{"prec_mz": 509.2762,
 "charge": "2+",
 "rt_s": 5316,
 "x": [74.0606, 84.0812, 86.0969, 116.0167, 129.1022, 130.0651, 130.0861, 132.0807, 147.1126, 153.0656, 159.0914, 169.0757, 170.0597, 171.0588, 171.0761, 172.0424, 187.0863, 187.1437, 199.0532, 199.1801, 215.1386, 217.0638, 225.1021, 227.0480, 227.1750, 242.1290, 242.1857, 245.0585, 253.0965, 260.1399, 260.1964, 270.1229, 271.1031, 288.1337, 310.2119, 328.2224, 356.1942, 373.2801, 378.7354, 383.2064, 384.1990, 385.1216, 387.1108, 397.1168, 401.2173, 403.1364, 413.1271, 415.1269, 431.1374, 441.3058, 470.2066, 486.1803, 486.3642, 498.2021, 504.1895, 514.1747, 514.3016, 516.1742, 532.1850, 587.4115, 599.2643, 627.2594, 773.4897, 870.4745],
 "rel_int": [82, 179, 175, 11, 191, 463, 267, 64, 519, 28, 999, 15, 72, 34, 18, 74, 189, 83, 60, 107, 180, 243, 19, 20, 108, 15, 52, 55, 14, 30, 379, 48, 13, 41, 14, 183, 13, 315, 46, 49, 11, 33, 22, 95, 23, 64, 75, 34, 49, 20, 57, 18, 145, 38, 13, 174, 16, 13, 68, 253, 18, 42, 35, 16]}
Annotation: 147.1126 y1 +K, 260.1964 y2 +L, 373.2801 y3 +L, 486.3642 y4 +I, 587.4115 y5 +T, 773.4897 y6 +W, 245.0585 b2 +C(pyrocam)T, 431.1374 b3 +W, 532.1850 b4 +T, 129.1022 y1-H2O, 130.0861 y1-NH3, 242.1857 y2-H2O, 378.7354 y6-NH3^2, 227.0480 b2-H2O, 413.1271 b3-H2O, 514.1747 b4-H2O, 627.2594 b5-H2O, 116.0167 a1, 217.0638 a2, 504.1895 a4, 187.1437 int TI-CO, 199.1801 int IL-CO, 215.1386 int TI, 227.1750 int IL, 260.1399 int TW-CO, 270.1229 int TW-H2O, 288.1337 int TW, 310.2119 int TIL-H2O, 328.2224 int TIL, 383.2064 int WTI-H2O, 401.2173 int WTI, 441.3058 int TILL, 514.3016 int WTIL, 74.0606 imm T, 84.0812 imm K-NH3, 86.0969 imm L/I, 159.0914 imm W
Rank 1: C(pyrocam)TWTILLK
P(correct): 75%
Competing matches: n/a
Precursor neutral mass: 1016.538 Da

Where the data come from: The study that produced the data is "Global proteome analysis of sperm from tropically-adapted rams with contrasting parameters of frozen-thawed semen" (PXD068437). The sample derives from Ovis aries. Washed sperm lysed in urea buffer, acetone-precipitated, reduced with DTT, alkylated with iodoacetamide, trypsin digested, C18 desalted; nano-UHPLC C18 with 170 min gradient, Q Exactive Plus, positive-mode DDA top-20 HCD, technical duplicates. Proteins were cut into peptides with trypsin. The instrument was Q Exactive Plus.